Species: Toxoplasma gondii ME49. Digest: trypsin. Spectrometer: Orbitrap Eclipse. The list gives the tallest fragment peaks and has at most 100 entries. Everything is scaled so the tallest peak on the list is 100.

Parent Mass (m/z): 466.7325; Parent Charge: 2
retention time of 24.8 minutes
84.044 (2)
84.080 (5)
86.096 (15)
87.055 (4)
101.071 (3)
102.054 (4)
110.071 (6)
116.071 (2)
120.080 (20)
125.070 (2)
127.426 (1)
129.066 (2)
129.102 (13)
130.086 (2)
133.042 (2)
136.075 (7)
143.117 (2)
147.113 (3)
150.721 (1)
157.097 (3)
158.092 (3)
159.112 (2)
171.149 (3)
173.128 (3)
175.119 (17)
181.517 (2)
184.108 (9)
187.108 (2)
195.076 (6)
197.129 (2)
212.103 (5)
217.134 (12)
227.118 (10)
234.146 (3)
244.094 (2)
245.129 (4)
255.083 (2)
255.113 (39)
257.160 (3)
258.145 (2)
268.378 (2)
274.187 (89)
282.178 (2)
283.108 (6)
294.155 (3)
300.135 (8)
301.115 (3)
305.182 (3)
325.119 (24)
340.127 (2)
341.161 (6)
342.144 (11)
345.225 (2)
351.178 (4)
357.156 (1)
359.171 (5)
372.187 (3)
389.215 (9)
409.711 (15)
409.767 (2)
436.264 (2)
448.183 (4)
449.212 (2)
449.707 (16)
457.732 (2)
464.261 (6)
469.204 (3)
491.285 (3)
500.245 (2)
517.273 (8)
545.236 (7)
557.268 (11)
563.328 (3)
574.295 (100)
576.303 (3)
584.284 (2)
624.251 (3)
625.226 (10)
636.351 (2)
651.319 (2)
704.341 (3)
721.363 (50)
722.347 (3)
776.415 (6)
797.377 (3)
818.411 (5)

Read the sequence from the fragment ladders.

Precursor record: m/z 466.7325 | charge 2+ | neutral mass 931.450 Da.

Reading from the C-terminal end, the y series starts at water plus a proton (19.018):
y1 175.119: +156.101 = R
y2 274.187: +99.068 = V
y3 389.215: +115.028 = D
y4 517.273: +128.058 = Q
y5 574.295: +57.022 = G
y6 721.363: +147.068 = F
y7 818.411: +97.048 = P
Spacing between the final y ion and MH+: 114.05 = N

b ions, from the N-terminus, starting at a proton (1.007):
b2 212.103: +211.096 = maybe N + P; order not shown
b3 359.171: +147.068 = F

Calculated mass 931.451 Da; matched peptide NPFGQDVR.

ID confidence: secure
Peak annotations:
574.30 y5
274.19 y2
721.36 y6
120.08 immonium F
175.12 y1
409.71 y7++
217.13 internal PF-CO
557.27 y5-NH3
342.14 b3-NH3
389.22 y3
184.11 a2
517.27 y4
545.24 internal PFGQD
341.16 b3-H2O
195.08 b2-NH3
212.10 b2
359.17 b3
818.41 y7
87.06 a1
245.13 internal PF
448.18 internal FGQD
301.12 internal GQD
101.07 immonium Q
158.09 y1-NH3
372.19 y3-NH3
257.16 y2-NH3
704.34 y6-NH3
84.04 immonium Q-NH3
500.25 y4-NH3
244.09 internal QD
457.73 precursor-H2O++
Apparently also in the isolation window: GHVGIVNAC(+57.02)SVASK/3 at m/z 466.91, with y1 147.11, y2 234.15, b3 294.16, y3 305.18, b4 351.18, b5 464.26, y5 491.29, b6 563.33, y7 722.35